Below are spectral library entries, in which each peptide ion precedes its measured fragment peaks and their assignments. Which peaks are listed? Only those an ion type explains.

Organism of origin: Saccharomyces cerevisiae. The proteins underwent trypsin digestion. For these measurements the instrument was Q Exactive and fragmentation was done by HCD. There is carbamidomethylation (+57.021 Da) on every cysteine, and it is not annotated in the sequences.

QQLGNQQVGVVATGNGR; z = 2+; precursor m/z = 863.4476
175.118 15 y1
232.139 4 y2
239.113 14 b2-H2O
240.097 15 b2-NH3
257.123 15 b2
285.154 5 int. LGN
352.196 5 b3-H2O
353.180 20 b3-NH3
370.205 10 b3
371.165 3 int. NQQ
403.206 19 y4
410.200 4 b4-NH3
413.214 5 int. QLGN
504.250 25 y5
523.262 4 b5-H2O
524.248 6 b5-NH3
541.277 4 b5
575.288 50 y6
652.308 21 b6-NH3
674.358 50 y7
773.425 6 y8
780.362 10 b7-NH3
830.447 100 y9
854.448 50 precursor-H2O²⁺
879.429 10 b8-NH3
929.515 52 y10
1057.573 31 y11
1168.607 13 y12-NH3
1185.615 19 y12
1299.679 5 y13
1339.685 5 y14-NH3
1356.689 32 y14
1469.785 25 y15
Assignment confidence: confident, 99%

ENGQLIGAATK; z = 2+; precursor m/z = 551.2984
84.045 41 imm. E-H2O
84.081 30 imm. K-NH3
86.097 68 imm. L/I
101.071 13 imm. Q
102.055 25 a1
129.065 21 int. GA
129.102 49 y1-H2O
130.086 19 y1-NH3
147.112 53 y1
155.081 4 int. AT-H2O
173.091 6 int. AT
186.087 24 int. GQ
200.102 22 int. GAA
226.082 31 b2-H2O
230.149 14 y2-H2O
244.092 11 b2
248.159 26 y2
283.103 50 b3-H2O
300.129 20 int. NGQ
313.187 5 int. IGAA
319.195 28 y3
390.233 14 y4
411.162 23 b4-H2O
447.255 100 y5
524.245 13 b5-H2O
542.323 5 y6-H2O
560.338 52 y6
673.423 46 y7
858.499 11 y9
Assignment confidence: confident, 99%

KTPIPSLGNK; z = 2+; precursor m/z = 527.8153
74.061 1 imm. T
84.081 43 imm. K-NH3
86.096 14 imm. L/I
87.055 1 imm. N
101.108 3 a1
129.102 100 y1-H2O
130.086 2 y1-NH3
147.112 4 y1
167.081 1 int. PS-H2O
171.112 2 int. LG
183.148 21 int. PI-CO
185.091 1 int. PS
199.106 1 int. TP
201.123 1 int. SL
211.144 11 int. PI
212.139 8 b2-H2O
213.122 2 b2-NH3
230.148 11 b2
244.128 1 y2-NH3
261.155 2 y2
280.164 3 int. IPS-H2O
298.176 2 int. IPS
308.173 4 y6²⁺
312.191 2 int. TPI
318.177 4 y3
355.196 1 int. PSLG
413.246 2 y8²⁺
422.280 1 b4-H2O
431.258 3 y4
454.766 1 b9²⁺
469.241 2 int. PSLGN
508.308 1 int. PIPSL
518.291 2 y5
518.807 4 precursor-H2O²⁺
597.333 4 y6-H2O
598.319 5 y6-NH3
615.346 61 y6
728.422 3 y7
808.464 1 y8-NH3
825.470 29 y8
926.536 4 y9
Assignment confidence: confident, 99%

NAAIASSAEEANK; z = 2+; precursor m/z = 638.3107
102.055 8 imm. E
115.087 16 int. AA-CO
129.102 19 y1-H2O
130.085 11 y1-NH3
141.065 10 int. AS-H2O
143.081 18 int. AA
147.112 19 y1
157.133 10 int. AI-CO
158.092 35 a2
159.075 4 int. AS
169.061 8 b2-NH3
185.129 6 int. AI
186.086 98 b2
201.087 5 int. AE
229.129 19 a3
239.113 7 b3-H2O
240.098 15 b3-NH3
241.082 4 int. EE-H2O
244.128 5 y2-NH3
256.163 5 int. AAI
257.123 100 b3
259.093 5 int. EE
261.155 13 y2
312.117 3 int. AEE-H2O
330.126 5 int. AEE
332.191 13 y3
370.210 12 b4
443.225 3 y4-H2O
461.240 11 y4
590.281 7 y5
661.307 8 y6
748.345 13 y7
835.370 28 y8
888.402 3 y9-H2O
889.382 3 y9-NH3
906.409 55 y9
1019.487 22 y10
1090.525 13 y11
Assignment confidence: confident, 99%